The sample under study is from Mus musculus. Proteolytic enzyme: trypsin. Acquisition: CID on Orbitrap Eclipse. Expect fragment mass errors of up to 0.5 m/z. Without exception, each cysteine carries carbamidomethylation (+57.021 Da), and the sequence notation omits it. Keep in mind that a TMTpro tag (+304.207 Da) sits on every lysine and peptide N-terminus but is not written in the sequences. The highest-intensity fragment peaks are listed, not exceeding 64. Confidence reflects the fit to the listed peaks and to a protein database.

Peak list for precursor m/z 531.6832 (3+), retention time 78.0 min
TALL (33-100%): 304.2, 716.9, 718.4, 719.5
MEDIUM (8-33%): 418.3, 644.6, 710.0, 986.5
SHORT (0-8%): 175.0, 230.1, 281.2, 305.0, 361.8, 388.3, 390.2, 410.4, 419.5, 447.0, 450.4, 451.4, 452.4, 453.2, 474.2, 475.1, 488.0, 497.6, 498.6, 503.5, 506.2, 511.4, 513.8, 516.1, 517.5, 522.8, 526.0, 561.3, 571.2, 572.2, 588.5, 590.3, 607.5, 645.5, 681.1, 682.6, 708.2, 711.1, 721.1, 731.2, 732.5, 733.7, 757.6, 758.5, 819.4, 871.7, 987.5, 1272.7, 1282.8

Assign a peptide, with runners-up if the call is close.
LLLLNDKR 99%

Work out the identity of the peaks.
304.2 is y2^2; 418.3 is b1; 986.5 is b6; 710.0 is b7^2; 644.6 is b3; 526.0 is parent-H2O^3; 503.5 is a2; 522.8 is y6-H2O^2; 987.5 is b6+i; 757.6 is b4; 607.5 is y2; 588.5 is y7^2; 758.5 is b4+i; 645.5 is b3+i; 419.5 is b1+i

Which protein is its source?
Kinesin heavy chain isoform 5C (Kif5c, P28738), residues 769 to 776; it is shared, with other genes numbering 2.

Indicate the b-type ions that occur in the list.
b1, b3, b4, b6 and b7.